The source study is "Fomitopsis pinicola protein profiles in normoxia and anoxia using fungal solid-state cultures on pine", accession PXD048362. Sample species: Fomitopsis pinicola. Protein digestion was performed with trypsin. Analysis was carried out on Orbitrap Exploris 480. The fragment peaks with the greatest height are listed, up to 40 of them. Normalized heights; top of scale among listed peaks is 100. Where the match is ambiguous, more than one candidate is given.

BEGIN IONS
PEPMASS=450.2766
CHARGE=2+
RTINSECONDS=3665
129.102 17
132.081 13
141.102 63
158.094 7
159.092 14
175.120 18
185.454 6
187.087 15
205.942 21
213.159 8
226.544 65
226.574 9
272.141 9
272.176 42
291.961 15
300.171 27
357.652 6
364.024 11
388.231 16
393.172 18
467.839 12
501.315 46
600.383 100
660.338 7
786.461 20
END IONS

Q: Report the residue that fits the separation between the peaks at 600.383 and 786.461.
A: The separation is 186.078, consistent with tryptophan (W) at residue mass 186.079.

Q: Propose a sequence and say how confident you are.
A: LWVLVNR
Assignment confidence: very high

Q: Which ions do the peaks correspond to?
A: y(1)-NH3 158.094 | imm W 159.092 | y(1) 175.120 | int. VL 213.159 | a(2) 272.176 | b(2) 300.171 | y(3) 388.231 | y(4) 501.315 | y(5) 600.383 | y(6) 786.461

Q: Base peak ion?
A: Ion: y(5). m/z: 600.383. Corresponds to the last 5 residues (VLVNR), charge 1+.

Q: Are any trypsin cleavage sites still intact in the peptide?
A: No missed cleavages.

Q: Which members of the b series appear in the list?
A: b2.